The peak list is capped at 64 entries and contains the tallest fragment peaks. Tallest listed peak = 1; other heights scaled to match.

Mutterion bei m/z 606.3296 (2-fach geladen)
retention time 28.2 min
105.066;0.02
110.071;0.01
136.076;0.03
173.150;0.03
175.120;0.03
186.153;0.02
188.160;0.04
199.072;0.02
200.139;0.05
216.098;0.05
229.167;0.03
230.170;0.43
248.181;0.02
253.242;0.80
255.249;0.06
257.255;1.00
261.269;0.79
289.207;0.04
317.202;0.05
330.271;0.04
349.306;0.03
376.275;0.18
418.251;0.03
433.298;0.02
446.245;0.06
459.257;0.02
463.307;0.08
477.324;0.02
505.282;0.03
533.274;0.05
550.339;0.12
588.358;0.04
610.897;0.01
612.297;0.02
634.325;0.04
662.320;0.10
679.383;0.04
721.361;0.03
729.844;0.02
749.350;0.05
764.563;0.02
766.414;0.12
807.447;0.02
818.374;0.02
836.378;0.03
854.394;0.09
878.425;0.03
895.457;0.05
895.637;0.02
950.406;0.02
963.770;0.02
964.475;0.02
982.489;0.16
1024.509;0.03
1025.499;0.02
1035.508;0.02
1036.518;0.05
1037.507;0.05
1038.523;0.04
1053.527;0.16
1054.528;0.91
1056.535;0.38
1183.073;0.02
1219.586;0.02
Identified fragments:
- 376.275: y1
- 463.307: y2
- 550.339: y3
- 679.383: y4
- 766.414: y5
- 895.457: y6
- 317.202: b1
- 446.245: b2
- 533.274: b3
- 662.320: b4
- 749.350: b5
- 836.378: b6
- 878.425: y6-NH3
- 818.374: b6-H2O
- 289.207: a1
- 418.251: a2
- 505.282: a3
- 634.325: a4
- 721.361: a5
- 230.170: intact tag
Candidate: (+229.16)-SESESSK(+229.16) (99%)
Formula: C44[13C]8H88N10[15N]2O20
Error: -0.0 ppm
Share of listed intensity explained: 23%
Taxon: Mytilus galloprovincialis
Observed mass: 1210.645 Da
Residues the ladder does not order: none

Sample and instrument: Species sampled: Mytilus galloprovincialis. Recorded for this sample: run type: fraction series; material: gills; mixed conditions: control, solvent control (acetone) and TDCPP 10 µg/L at 7 and 28 days; extract: high pH reversed-phase peptide fraction; fraction: fraction 1. Digestion enzyme: trypsin. Tandem mass spectra were obtained on LTQ Orbitrap Elite.